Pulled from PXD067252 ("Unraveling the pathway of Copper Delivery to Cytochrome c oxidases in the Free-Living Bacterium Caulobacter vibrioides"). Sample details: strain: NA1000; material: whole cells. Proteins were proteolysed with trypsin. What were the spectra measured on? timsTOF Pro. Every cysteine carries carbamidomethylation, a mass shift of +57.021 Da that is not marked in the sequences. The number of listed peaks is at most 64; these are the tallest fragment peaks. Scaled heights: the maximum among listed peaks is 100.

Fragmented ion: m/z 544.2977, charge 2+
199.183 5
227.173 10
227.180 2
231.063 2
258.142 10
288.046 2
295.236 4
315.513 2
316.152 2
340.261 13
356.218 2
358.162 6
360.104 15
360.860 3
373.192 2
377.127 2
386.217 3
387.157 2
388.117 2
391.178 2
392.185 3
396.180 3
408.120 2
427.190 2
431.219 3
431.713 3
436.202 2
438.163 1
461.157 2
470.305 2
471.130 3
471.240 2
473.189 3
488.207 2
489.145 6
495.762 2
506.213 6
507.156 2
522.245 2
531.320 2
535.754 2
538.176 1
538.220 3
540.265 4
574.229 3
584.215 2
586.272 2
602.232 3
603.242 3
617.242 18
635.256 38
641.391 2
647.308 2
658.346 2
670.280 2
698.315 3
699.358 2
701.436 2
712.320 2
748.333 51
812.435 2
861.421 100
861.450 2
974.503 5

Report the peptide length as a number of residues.
Length: 9 residues.

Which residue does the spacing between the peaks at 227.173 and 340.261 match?
Gap: 113.088 | Match: leucine or isoleucine (L/I) | Residue mass: 113.084

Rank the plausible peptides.
- LILIEDDEK [confident, 99%]

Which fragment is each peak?
y3 at 391.178; y4 at 506.213; y5 at 635.256; y6 at 748.333; y7 at 861.421; y7(2+) at 431.219; y8 at 974.503; b2 at 227.173; b3 at 340.261; b7 at 812.435; y2-H2O at 258.142; y4-H2O at 488.207; y5-H2O at 617.242; a2 at 199.183; internal DD at 231.063; internal LIE at 356.218; internal IED at 358.162; internal EDD at 360.104; internal IEDD at 473.189; internal EDDE at 489.145

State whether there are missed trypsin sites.
Missed cleavages: none.

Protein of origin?
Two-component response regulator protein (CCNA_01845, A0A0H3C8Y0), residues 7 to 15.

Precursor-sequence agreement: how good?
Using the theoretical m/z of 544.2977, one obtains an error of 0.0 ppm.